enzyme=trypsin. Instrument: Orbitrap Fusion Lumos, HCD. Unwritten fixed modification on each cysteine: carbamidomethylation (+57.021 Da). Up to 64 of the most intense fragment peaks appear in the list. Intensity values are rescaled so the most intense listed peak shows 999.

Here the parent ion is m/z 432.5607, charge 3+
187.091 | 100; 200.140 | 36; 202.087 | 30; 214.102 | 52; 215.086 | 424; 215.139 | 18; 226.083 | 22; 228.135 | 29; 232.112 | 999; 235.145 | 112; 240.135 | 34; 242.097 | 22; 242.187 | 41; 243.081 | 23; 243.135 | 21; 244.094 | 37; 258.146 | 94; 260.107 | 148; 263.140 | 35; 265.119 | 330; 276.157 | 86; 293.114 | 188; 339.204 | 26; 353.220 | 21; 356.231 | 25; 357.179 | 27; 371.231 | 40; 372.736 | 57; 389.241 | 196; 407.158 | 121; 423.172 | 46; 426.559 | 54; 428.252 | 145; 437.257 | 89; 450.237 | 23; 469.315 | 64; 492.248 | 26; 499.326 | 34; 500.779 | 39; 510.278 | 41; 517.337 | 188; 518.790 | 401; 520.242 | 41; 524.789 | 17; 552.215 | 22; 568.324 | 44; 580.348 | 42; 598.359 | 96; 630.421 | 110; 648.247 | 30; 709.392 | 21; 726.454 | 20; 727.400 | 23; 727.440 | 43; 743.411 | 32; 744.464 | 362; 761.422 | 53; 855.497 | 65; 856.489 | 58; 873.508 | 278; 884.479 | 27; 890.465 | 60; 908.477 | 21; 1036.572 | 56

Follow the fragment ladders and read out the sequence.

Converting the precursor at m/z 432.5607 (3+) to neutral mass gives 1294.660 Da.

The y ladder begins at 19.018 (water plus a proton) and is read from the C-terminus:
y2 276.157: +257.139 = maybe E + K, or R + T; order not shown
y3 389.241: +113.084 = L/I
y4 517.337: +128.096 = K
y5 630.421: +113.084 = L/I
y6 744.464: +114.043 = N
y7 873.508: +129.044 = E
y8 1036.572: +163.064 = Y
Beyond the last y ion, up to the whole peptide (MH+): 259.10 = maybe C(+57.02) + V, or M + Q; order not shown

With a proton (1.007) as the starting point, the b ladder from the N-terminus reads:
b2 260.107: +259.100 = maybe C(+57.02) + V, or M + Q; order not shown
b3 423.172: +163.065 = Y
b4 552.215: +129.043 = E

Combined: {259.100}YENLKL{257.139}. These steps give only the mass of each gap. L is written for L/I.

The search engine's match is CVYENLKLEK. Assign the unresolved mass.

259.100: C[Carbamidomethyl]V, 259.099 by calculation
257.139: EK, 257.138 by calculation
Its calculated mass is 1294.659 Da, and the precursor gives 1294.660.

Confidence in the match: near certain, 99%
Peak assignments:
* 232.112 = a2
* 518.790 = y8++
* 744.464 = y6
* 265.119 = internal YE-CO
* 873.508 = y7
* 389.241 = y3
* 293.114 = internal YE
* 517.337 = y4
* 260.107 = b2
* 428.252 = y7-H2O++
* 407.158 = internal YEN
* 235.145 = internal VY-CO
* 630.421 = y5
* 258.146 = y2-H2O
* 437.257 = y7++
* 276.157 = y2
* 855.497 = y7-H2O
* 469.315 = internal NLKL
* 856.489 = y7-NH3
* 372.736 = y6++
* 1036.572 = y8
* 426.559 = p-H2O+++
* 423.172 = b3
* 568.324 = y9++
* 727.440 = y6-NH3
* 242.187 = internal LK
* 520.242 = internal YENL
* 510.278 = y8-NH3++
* 371.231 = y3-H2O
* 244.094 = internal EN
* 200.140 = internal NL-CO
* 263.140 = internal VY
* 499.326 = y4-H2O
* 648.247 = b5-H2O
* 228.135 = internal NL
* 357.179 = internal ENL
* 356.231 = internal NLK
* 552.215 = b4
* 226.083 = internal EN-H2O
* 242.097 = b2-H2O
* 243.135 = internal LE
* 726.454 = y6-H2O
* 215.139 = internal LE-CO